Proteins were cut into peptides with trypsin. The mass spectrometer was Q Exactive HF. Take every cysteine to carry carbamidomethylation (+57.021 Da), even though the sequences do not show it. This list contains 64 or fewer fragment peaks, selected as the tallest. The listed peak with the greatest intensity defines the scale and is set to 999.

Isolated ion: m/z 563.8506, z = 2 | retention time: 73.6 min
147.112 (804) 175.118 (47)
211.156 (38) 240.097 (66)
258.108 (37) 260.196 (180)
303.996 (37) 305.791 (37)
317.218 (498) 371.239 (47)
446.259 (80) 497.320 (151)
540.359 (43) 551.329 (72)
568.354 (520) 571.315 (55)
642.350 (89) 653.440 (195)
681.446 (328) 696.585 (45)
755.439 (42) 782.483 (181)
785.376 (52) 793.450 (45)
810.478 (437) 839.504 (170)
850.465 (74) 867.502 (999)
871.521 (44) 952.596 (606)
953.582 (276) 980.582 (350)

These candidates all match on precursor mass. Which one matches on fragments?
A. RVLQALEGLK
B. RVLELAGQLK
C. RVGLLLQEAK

It's A: RVLQALEGLK. In terms of matched b and y ions, the counts are 10 for A, 5 for B and 3 for C.

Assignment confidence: 99%
Identified fragments: y(1) = 147.112; y(2) = 260.196; y(3) = 317.218; y(4) = 446.259; y(8) = 871.521; b(4) = 497.320; b(5) = 568.354; b(7) = 810.478; b(8) = 867.502; b(9) = 980.582; b(5)-NH3 = 551.329; b(7)-NH3 = 793.450; a(5) = 540.359; a(7) = 782.483; a(8) = 839.504; a(9) = 952.596